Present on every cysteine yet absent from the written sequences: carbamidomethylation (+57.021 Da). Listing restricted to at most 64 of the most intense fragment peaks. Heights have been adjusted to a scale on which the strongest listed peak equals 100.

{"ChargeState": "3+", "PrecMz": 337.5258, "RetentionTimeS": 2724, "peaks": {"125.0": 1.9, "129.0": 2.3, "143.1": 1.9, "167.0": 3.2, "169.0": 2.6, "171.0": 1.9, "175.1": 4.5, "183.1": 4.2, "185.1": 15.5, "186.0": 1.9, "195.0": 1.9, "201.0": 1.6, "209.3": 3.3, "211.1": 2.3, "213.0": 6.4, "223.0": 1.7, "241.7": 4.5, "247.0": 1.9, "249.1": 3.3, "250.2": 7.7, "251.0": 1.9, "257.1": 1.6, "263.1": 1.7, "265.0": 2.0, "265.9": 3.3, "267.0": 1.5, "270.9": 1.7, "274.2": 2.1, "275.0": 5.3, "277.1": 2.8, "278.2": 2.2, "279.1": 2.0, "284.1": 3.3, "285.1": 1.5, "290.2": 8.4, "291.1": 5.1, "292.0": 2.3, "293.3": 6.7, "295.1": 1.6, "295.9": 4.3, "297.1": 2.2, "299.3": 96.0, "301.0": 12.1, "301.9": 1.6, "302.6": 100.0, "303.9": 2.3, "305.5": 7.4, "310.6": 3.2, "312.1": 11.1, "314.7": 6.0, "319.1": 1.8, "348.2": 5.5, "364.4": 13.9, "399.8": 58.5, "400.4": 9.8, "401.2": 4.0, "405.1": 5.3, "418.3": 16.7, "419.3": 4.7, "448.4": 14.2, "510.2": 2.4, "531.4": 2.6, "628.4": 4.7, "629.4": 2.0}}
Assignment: DPAVPIKDR 99%
Chemical formula: C44H75N13O14; Monoisotopic mass: 1009.5556 Da; Cleavages seen: 8 of 8; Measured neutral mass: 1009.556 Da; Residues whose order the peaks leave open: none
Assignments: y(1) = 175.1; y(2) = 290.2; y(3) = 418.3; y(4) = 531.4; y(5) = 628.4; y(5)++ = 314.7; y(6)++ = 364.4; y(7)++ = 399.8; y(8)++ = 448.4; y(8)+++ = 299.3; b(2) = 213.0; b(3) = 284.1; a(2) = 185.1; y(3) 13C = 419.3; y(5) 13C = 629.4

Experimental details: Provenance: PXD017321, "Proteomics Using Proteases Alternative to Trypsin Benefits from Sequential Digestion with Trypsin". Organism: Schizosaccharomyces pombe OY26. Instrument used: LTQ Orbitrap Elite. Fragmentation used: CID. Fragment masses are of low resolution, good to about 0.5 m/z.